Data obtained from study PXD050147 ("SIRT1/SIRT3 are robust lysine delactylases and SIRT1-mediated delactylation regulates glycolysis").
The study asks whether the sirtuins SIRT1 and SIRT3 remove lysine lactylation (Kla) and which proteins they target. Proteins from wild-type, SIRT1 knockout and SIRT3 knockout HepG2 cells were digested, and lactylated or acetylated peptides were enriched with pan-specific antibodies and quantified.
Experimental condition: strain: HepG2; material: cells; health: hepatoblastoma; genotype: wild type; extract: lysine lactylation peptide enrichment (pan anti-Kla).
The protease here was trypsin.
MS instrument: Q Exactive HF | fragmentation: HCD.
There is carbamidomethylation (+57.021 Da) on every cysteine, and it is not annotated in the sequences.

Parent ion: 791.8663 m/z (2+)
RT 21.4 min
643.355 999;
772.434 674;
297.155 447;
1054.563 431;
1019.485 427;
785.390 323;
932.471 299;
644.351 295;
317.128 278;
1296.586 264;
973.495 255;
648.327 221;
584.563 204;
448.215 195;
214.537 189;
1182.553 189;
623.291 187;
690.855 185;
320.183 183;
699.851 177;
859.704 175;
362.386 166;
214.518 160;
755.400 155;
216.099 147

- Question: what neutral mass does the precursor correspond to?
  Result 1581.718 Da; calc: (m/z − 1.00728) × 2.

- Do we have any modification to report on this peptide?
  Reportable modification: yes; lactylation on K10.

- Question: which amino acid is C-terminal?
  R, arginine.

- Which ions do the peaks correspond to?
  * 448.215 = y4
* 648.327 = y5 +K[Lactyl]
* 785.390 = y6 +H
* 932.471 = y7 +F
* 1019.485 = y8 +S
* 1182.553 = y9 +Y
* 1296.586 = y10 +N
* 216.099 = b3 +ASG

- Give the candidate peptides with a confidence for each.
  1. ASGANYSFHK[Lactyl]ESGR - good

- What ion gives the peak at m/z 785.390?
  The peak at m/z 785.390 is assigned to y6, which represents the last 6 residues (HKESGR), charge 1+.

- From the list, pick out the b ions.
  b3.

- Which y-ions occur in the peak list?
  y4, y5, y6, y7, y8, y9 and y10.

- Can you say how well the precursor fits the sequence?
  The error is +0.5 ppm, given a calculated m/z of 791.8659.